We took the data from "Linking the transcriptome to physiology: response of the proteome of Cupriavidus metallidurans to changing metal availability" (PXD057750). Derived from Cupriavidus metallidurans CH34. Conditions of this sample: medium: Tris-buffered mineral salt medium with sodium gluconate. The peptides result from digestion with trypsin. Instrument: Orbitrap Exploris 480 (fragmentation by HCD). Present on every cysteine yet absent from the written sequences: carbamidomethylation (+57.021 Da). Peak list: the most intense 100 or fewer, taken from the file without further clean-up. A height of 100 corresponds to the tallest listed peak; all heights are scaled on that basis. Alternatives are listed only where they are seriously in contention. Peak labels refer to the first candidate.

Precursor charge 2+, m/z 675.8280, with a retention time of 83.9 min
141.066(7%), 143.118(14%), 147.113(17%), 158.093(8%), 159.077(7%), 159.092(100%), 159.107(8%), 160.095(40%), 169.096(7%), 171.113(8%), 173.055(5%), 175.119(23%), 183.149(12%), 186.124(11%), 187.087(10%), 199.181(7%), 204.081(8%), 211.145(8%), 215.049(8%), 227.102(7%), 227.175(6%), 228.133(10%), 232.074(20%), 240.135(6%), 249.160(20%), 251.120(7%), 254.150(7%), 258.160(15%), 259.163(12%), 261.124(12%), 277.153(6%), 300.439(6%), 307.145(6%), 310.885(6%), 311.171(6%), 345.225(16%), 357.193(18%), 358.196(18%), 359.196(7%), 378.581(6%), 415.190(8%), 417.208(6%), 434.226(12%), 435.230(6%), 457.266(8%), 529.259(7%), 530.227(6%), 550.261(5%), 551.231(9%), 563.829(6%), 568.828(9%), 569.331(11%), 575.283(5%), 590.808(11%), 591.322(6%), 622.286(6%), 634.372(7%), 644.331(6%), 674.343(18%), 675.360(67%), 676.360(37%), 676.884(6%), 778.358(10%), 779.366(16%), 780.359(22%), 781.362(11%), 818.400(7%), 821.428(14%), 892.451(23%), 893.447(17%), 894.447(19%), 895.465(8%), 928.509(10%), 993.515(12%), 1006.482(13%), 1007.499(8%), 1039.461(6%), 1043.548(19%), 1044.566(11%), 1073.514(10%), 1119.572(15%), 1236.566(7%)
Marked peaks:
175.119: y1
345.225: y3
575.283: y5
821.428: y7
892.451: y8
1006.482: y9
1119.572: y10
232.074: b2
158.093: y1-NH3
204.081: a2
893.447: y8 M+1
894.447: y8 M+2
Top candidate: ACLNAFVN(+0.98)DGLR, probability 0.95
Formula: C57H91N17O19S; Calculated monoisotopic mass: 1349.6398 Da; Explained intensity: 17%; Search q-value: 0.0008; Organism: Cupriavidus metallidurans; Neutral mass: 1349.641 Da